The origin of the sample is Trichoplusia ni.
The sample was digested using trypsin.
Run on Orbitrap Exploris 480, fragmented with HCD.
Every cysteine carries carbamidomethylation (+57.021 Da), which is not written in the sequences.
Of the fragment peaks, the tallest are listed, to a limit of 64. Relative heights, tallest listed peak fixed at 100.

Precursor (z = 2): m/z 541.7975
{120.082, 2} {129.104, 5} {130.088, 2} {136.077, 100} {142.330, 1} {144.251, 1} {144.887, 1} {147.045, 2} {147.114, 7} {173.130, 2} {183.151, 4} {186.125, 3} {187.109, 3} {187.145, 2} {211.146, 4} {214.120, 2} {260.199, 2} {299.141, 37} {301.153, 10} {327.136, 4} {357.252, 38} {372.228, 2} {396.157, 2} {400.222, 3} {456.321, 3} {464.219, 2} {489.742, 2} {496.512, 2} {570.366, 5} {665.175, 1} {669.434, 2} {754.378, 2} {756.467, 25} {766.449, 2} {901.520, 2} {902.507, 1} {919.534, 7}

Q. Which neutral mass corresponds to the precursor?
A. Using (m/z − 1.00728) × 2, the mass is 1081.580 Da.

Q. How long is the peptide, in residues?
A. It has 9 residues.

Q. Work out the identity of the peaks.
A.
Imm-Y: 136.077
y(3): 357.252
a(2): 299.141
y(7): 756.467
int(SVN): 301.153
y(8): 919.534
y(1): 147.114
y(5): 570.366
y(1)-H2O: 129.104
int(PL-CO): 183.151
b(2): 327.136
int(PL): 211.146
y(4): 456.321
int(SVNV): 400.222
int(VN-CO): 186.125
int(SV): 187.109
y(1)-NH3: 130.088
y(6): 669.434
int(VN): 214.120
b(3)-H2O: 396.157
int(YSVN): 464.219
y(2): 260.199
y(8)-H2O: 901.520
y(8)-NH3: 902.507

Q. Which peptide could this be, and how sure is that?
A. YYSVNVPLK
Assignment confidence: 0.99